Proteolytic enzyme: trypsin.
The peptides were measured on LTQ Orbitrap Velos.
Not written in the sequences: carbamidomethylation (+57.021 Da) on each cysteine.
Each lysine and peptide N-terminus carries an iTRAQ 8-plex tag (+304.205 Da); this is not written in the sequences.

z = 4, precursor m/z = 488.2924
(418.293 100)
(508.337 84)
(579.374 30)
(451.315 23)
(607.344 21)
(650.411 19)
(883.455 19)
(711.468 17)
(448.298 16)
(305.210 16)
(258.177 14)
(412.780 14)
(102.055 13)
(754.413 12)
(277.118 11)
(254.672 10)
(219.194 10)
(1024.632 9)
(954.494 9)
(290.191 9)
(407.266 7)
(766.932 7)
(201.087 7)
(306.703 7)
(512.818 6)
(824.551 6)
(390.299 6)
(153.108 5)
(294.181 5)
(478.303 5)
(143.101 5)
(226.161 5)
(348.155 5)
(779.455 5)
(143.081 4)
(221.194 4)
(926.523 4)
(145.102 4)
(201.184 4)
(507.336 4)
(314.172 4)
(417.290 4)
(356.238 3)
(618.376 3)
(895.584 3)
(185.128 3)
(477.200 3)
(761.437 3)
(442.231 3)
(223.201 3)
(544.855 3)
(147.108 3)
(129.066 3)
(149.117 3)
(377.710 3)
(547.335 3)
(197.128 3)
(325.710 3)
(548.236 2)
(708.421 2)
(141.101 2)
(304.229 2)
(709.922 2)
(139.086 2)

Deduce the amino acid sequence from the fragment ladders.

The 4+ precursor at m/z 488.2924 corresponds to a neutral mass of 1949.140 Da.

With water plus a proton (19.018) as the starting point, the y ladder from the C-terminus reads:
y1 451.315: +432.297 = K(+304.21)
y2 508.337: +57.022 = G
y3 579.374: +71.037 = A
y4 650.411: +71.037 = A
y5 779.455: +129.044 = E
y6 926.523: +147.068 = F
Final y -> MH+: 1023.62 = a gap, not read here

Take a proton (1.007) as the start and read the b series from the N-terminus:
b1 418.293: +417.286 = L/I with the terminal +304.21
b? 711.468: +293.175 = a gap (could be H + R, in either order)
b? 824.551: +113.083 = L/I
b? 895.584: +71.033 = A
b? 1024.632: +129.048 = E

Together the steps give L[293.175]LAEFEAAGK, with each open stretch written as its mass. L = Leu or Ile.

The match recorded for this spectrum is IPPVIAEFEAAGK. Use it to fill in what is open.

- PPV: calculated 293.174, observed 293.175
Calculated mass 1949.145 Da; observed 1949.140 Da.

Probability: 0.99
Peak labels:
102.055: imm(E)
129.066: int(AG)
143.081: int(AA)
185.128: int(IA)
197.128: int(PV)
201.087: int(AE)
226.161: y1²⁺
254.672: y2²⁺
277.118: int(EF)
290.191: y3²⁺
294.181: int(PPV)
305.210: cleaved tag
314.172: int(IAE)
325.710: y4²⁺
348.155: int(AEF)
390.299: a1
407.266: int(PPVI)
418.293: b1
451.315: y1
478.303: int(PPVIA)
508.337: y2
579.374: y3
607.344: int(PPVIAE)
650.411: y4
711.468: b4
761.437: y5-H2O
766.932: y12²⁺
779.455: y5
824.551: b5
895.584: b6
926.523: y6
1024.632: b7